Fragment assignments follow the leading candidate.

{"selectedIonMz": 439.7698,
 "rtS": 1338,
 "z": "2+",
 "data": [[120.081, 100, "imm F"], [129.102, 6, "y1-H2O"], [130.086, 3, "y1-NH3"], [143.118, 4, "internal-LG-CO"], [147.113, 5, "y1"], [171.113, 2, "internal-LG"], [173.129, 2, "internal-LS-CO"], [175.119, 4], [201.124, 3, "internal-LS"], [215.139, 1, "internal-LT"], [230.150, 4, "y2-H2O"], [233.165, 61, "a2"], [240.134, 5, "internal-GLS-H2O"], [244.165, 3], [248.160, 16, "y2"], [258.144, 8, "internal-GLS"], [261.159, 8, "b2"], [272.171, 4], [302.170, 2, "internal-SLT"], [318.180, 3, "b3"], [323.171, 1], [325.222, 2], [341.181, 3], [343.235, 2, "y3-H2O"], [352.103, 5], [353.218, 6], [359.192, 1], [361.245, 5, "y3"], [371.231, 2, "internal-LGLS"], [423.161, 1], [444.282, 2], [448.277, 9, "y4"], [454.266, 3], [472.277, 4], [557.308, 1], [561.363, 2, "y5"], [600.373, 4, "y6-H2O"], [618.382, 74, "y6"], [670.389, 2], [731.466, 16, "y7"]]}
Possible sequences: {"FLGLSLTK": "very likely"}
Modified residues: none
Calculated monoisotopic mass: 877.5273 Da
Precursor error: -2.6 ppm
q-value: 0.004
Protein match: Cis-aconitate decarboxylase (Acod1, P54987)
Residues: 176-183
Observed mass: 877.525 Da
Residues whose order the peaks leave open: none

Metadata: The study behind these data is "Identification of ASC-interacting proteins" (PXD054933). Source species: Mus musculus. Immunoprecipitation-mass spectrometry with an anti-ASC antibody was used to find proteins that interact with ASC during NLRP3 inflammasome stimulation. Wild-type and Asc knockout mouse bone marrow-derived macrophages were stimulated with LPS and ATP. The knockout IP serves as the background control. Sample conditions: material: bone marrow-derived macrophages; genotype: Asc knockout; treatment: LPS plus ATP; dose: LPS 500 ng/mL, ATP 5 mM; extract: anti-ASC immunoprecipitation. Protease for the digest: trypsin. Note that the data were acquired on Q Exactive HF with HCD fragmentation.